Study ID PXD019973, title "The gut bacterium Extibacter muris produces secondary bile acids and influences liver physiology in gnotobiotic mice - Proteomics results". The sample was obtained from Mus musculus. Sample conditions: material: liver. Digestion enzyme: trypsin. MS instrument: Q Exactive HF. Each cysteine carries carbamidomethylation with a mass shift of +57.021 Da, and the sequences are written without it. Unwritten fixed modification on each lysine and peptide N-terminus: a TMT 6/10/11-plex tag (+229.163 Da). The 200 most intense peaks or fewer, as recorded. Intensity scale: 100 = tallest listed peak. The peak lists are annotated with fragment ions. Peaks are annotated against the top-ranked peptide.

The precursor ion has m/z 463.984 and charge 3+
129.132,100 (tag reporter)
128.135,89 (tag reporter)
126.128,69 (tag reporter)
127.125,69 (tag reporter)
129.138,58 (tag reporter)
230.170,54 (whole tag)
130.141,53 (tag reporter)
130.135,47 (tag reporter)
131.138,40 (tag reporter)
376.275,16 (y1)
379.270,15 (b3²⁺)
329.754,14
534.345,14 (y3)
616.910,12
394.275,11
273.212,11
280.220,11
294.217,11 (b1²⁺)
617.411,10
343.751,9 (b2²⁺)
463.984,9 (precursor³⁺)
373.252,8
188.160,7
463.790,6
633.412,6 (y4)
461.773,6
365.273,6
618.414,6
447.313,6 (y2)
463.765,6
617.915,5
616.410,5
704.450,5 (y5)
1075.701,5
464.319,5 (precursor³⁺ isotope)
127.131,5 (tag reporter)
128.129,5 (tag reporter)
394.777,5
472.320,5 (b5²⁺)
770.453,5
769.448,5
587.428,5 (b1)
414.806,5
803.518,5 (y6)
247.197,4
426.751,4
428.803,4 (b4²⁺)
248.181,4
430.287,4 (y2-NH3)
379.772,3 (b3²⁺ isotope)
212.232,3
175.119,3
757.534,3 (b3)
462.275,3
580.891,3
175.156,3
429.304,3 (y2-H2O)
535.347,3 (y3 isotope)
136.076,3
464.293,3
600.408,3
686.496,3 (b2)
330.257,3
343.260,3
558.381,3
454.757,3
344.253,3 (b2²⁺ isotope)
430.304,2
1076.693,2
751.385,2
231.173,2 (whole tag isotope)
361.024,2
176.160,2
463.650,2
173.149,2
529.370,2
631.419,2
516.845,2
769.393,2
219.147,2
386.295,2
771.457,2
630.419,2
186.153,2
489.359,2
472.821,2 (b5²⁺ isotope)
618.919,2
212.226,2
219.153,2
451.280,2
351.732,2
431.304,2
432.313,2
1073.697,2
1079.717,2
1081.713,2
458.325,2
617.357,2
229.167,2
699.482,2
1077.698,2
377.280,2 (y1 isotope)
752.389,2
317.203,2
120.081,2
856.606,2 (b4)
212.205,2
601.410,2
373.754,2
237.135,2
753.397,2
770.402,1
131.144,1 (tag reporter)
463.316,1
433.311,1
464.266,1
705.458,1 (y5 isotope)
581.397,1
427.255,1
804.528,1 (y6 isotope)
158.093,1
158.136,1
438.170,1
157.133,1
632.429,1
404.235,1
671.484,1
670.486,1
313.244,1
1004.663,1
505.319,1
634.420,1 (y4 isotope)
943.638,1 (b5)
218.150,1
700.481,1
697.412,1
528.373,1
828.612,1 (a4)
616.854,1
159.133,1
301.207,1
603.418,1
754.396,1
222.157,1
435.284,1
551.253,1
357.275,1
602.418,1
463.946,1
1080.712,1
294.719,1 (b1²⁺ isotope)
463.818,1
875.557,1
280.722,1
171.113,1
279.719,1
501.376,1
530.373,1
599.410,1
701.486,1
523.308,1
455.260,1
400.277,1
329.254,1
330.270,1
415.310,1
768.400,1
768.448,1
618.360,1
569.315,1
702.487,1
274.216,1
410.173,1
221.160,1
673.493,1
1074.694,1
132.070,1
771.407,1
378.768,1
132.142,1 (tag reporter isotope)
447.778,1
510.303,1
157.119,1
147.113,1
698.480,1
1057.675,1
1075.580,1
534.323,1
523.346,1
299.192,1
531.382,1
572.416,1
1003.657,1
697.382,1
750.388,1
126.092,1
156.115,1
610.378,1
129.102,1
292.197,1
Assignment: KVAVSAK 99%
Mods: only the fixed ones; Chemical formula: C55[13C]12H119N12[15N]3O15; Matched intensity: 68%; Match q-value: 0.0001; Organism: Mus musculus